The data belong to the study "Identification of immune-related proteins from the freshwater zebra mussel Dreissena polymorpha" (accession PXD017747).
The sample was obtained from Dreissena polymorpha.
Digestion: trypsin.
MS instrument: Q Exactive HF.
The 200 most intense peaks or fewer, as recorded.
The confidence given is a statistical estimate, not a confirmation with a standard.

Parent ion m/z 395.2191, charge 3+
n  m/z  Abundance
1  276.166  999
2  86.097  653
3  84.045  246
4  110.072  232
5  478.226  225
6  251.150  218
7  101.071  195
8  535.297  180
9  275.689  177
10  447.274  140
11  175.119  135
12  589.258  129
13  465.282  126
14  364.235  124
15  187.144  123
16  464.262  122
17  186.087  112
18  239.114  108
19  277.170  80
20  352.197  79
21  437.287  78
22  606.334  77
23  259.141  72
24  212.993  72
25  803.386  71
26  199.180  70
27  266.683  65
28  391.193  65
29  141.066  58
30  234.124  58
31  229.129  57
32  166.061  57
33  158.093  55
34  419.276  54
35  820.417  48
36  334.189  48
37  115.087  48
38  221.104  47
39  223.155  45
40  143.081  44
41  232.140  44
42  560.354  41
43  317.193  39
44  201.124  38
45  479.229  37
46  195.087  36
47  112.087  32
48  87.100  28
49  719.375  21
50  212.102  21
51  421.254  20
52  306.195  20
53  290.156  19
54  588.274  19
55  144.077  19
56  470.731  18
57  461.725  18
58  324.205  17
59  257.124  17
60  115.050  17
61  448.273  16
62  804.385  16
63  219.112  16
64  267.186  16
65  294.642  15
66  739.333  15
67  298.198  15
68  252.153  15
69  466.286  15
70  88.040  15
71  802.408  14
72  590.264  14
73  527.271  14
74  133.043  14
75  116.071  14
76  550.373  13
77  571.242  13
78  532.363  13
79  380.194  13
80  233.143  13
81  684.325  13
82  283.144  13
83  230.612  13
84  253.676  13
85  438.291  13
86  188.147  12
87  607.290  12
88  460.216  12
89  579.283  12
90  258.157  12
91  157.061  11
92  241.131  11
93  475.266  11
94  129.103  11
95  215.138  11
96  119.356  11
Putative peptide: LLHTIQSDTR (prob. 90%) or LHLTIQSDTR (prob. 10%)
Two adjacent residues could be the other way round.
Modifications: none
Monoisotopic mass: 1182.6357 Da
Precursor mass error: -0.2 ppm
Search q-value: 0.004
Measured neutral mass: 1182.635 Da
Order not shown by the fragments: L1-H3, I5-Q6
Assignments, taking the likeliest candidate: 84.045 = imm Q-NH3; 86.097 = imm L/I; 87.100 = imm L/I isotope; 88.040 = imm D; 101.071 = imm Q; 110.072 = imm H; 112.087 = imm R-NH3; 158.093 = y1-NH3; 175.119 = y1; 187.144 = int TI-CO; 188.147 = int TI-CO isotope; 199.180 = a2; 215.138 = int TI; 221.104 = int HT-H2O; 223.155 = int LH-CO; 230.612 = y4-H2O(2+); 239.114 = int HT; 251.150 = int LH; 252.153 = int LH isotope; 258.157 = y2-H2O; 259.141 = y2-NH3; 276.166 = y2; 277.170 = y2 isotope; 294.642 = y5-H2O(2+); 334.189 = int LHT-H2O; 352.197 = int LHT; 364.235 = b3; 391.193 = y3; 437.287 = a4; 438.291 = a4 isotope; 447.274 = b4-H2O; 460.216 = y4-H2O; 465.282 = b4; 466.286 = b4 isotope; 470.731 = y8-NH3(2+); 478.226 = y4; 479.229 = y4 isotope; 527.271 = y9-NH3(2+); 560.354 = b5-H2O; 588.274 = y5-H2O; 589.258 = y5-NH3; 590.264 = y5-NH3 isotope; 719.375 = y6; 802.408 = y7-H2O; 803.386 = y7-NH3; 804.385 = y7-NH3 isotope; 820.417 = y7
Another precursor seems to contribute: GGAAAFAAR, charge 2, m/z 396.21; its peaks: 115.050 = b2; 186.087 = b3; 257.124 = b4; 317.193 = y3; 464.262 = y4; 535.297 = y5; 606.334 = y6